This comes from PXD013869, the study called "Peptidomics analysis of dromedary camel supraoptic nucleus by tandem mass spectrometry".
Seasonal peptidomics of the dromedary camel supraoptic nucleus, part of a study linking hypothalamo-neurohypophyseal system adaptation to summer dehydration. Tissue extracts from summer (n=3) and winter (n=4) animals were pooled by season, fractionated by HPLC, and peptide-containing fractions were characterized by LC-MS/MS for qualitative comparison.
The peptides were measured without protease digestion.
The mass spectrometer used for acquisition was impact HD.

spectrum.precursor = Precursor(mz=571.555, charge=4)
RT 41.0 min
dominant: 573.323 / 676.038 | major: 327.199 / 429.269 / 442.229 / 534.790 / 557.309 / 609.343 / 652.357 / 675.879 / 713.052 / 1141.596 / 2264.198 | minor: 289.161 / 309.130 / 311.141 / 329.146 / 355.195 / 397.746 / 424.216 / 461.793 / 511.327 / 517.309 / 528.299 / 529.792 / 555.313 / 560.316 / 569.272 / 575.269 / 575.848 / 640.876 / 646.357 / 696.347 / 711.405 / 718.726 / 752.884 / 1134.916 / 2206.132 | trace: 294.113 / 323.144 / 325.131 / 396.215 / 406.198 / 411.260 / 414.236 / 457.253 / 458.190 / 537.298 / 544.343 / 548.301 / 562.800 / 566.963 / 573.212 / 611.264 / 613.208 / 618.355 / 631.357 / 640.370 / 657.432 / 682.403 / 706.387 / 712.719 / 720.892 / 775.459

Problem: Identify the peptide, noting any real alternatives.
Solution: [+42.0106]-SQAEFEKAAEEVKHLKTKPA
Estimated confidence: confident

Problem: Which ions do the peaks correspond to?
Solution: {"b_3-18": 311.141, "int TKP": 327.199, "b_3": 329.146, "y_7^2+": 397.746, "b_4": 458.190, "y_8^2+": 461.793, "y_9^2+": 511.327, "y_14^3+": 517.309, "y_5": 544.343, "y_15^3+": 560.316, "y_10^2+": 575.848, "y_16^3+": 609.343, "y_11-18^2+": 631.357, "y_11^2+": 640.370, "y_17^3+": 652.357, "y_6": 657.432, "y_12^2+": 675.879, "y_18^3+": 676.038, "y_13^2+": 711.405, "y_19^3+": 718.726, "y_14^2+": 775.459}

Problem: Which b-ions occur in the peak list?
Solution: b3 and b4.